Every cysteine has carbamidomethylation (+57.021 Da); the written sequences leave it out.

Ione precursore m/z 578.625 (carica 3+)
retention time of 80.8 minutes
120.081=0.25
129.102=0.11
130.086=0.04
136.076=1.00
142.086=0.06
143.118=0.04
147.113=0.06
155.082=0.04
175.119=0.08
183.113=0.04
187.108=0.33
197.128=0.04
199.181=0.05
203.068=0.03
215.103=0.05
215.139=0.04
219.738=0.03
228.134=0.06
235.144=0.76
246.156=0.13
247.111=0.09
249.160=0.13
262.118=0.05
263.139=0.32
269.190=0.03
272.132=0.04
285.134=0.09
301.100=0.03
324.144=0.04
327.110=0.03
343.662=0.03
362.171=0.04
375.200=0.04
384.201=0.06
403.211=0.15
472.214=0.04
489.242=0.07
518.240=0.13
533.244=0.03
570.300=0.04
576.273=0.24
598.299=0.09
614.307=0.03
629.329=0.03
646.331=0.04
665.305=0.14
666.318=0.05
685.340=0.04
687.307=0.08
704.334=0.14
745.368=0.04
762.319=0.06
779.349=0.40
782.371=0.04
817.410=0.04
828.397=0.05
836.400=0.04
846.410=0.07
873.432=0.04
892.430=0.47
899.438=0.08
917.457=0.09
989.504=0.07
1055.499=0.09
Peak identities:
- y1 +R, 175.119
- y2 +A, 246.156
- y3 +E, 375.200
- y4 +N, 489.242
- y5 +S, 576.273
- y6 +Q, 704.334
- y7 +I, 817.410
- y9 +TA, 989.504
- b2 +DV, 215.103
- b3 +F, 362.171
- b5 +VH, 598.299
- b6 +F, 745.368
- b7 +T, 846.410
- b8 +A, 917.457
- y4-NH3, 472.214
- y6-NH3, 687.307
- y6-H2O++, 343.662
- b7-H2O, 828.397
- b8-H2O, 899.438
- b11-H2O++, 614.307
- a2, 187.108
- a5, 570.300
- internal FVH, 384.201
- immonium F, 120.081
Top hit: DVFVHFTAIQSNEAR (prob. 99%)
PTMs: none
Molecular formula: C77H116N22O24
Backbone bonds with an ion: 12 of 14
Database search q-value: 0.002
Measured neutral mass: 1732.853 Da
Cleavage: one end was not made by the enzyme
Residues the ladder does not order: D1-V2, V4-H5

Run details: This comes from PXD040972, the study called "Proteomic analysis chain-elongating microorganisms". Recorded for this sample: organism: Clostridium kluyveri-dominated enrichment culture; material: cell pellet; medium: mineral medium. Digestion was done with trypsin. Spectra were acquired by HCD fragmentation; the instrument was Q Exactive.